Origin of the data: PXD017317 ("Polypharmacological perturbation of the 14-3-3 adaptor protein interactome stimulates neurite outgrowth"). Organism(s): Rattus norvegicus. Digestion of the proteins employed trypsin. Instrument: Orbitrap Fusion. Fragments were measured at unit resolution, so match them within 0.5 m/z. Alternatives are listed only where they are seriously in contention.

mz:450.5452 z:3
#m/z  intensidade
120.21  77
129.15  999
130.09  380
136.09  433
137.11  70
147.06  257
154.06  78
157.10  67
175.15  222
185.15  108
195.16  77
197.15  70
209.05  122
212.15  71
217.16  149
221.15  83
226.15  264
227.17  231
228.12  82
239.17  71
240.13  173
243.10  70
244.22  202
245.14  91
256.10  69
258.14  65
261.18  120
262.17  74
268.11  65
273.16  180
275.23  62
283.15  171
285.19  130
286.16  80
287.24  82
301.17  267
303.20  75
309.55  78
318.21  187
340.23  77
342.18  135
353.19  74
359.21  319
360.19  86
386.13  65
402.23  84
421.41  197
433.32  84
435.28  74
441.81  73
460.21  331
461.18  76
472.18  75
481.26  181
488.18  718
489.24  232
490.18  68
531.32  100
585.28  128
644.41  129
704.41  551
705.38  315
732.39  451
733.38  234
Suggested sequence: SRDEPFHYGNK (almost certain, 99%)
Molecular formula: C59H84N18O19
Error: -1.7 ppm
Share of listed intensity explained: 49%
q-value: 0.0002
Protein: Prickle planar cell polarity protein 2 (Prickle2, A0ABK0LLG8)
Residues: 396-406
Organism: Rattus norvegicus
Neutral mass: 1348.614 Da
Residues the ladder does not order: S1-R2
Identified fragments:
y1-H2O: 129.15
b4: 488.18
b6: 732.39
imm(Y): 136.09
a4: 460.21
b3: 359.21
b2-H2O: 226.15
y1: 147.06
b6 isotope: 733.38
b4 isotope: 489.24
b2: 244.22
y3: 318.21
y4: 481.26
b3-NH3: 342.18
b5: 585.28
y2: 261.18
b3 isotope: 360.19
imm(F): 120.21
b7++: 435.28